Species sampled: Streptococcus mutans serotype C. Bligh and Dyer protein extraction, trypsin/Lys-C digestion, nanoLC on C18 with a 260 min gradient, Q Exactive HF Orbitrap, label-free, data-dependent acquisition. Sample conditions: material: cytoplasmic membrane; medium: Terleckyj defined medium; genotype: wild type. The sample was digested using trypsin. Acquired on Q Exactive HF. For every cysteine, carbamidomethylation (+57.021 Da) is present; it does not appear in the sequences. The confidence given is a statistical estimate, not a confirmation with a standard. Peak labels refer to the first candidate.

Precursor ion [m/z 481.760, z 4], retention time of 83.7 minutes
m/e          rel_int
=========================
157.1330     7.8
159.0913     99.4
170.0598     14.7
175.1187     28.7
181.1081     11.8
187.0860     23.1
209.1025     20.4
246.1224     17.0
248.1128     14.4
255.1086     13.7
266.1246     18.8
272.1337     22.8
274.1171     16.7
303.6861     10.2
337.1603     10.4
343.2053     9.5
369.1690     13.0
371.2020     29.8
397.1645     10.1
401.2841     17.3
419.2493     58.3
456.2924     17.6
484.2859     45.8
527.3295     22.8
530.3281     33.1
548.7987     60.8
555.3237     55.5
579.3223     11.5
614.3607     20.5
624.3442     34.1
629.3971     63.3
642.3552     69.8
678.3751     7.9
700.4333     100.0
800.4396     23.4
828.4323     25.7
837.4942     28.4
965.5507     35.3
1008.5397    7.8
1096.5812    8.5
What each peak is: {"175.1187": "y1", "401.2841": "y3", "530.3281": "y4", "629.3971": "y5", "700.4333": "y6", "837.4942": "y7", "419.2493": "y7(2+)", "965.5507": "y9", "1096.5812": "y10", "548.7987": "y10(2+)", "272.1337": "b2", "371.2020": "b3", "484.2859": "b4", "555.3237": "b5", "642.3552": "b6", "828.4323": "b7", "255.1086": "b2-NH3", "624.3442": "b6-H2O", "343.2053": "a3", "456.2924": "a4", "527.3295": "a5", "614.3607": "a6", "800.4396": "a7", "181.1081": "int. AH-CO", "209.1025": "int. AH", "246.1224": "int. SW-CO", "266.1246": "int. GAH", "274.1171": "int. SW", "337.1603": "int. GAHA", "397.1645": "int. MGAH", "159.0913": "immonium W"}
Best candidate: DRVIASWMGAHAVELLR - confident
Calculated monoisotopic mass: 1923.0149 Da | Matched intensity: 90% | Cleavages seen: 13 of 16 | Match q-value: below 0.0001 | From protein: ATP-dependent 6-phosphofructokinase (pfkA, Q8DTX6) | Residues: 262-278 | Taxon: Streptococcus mutans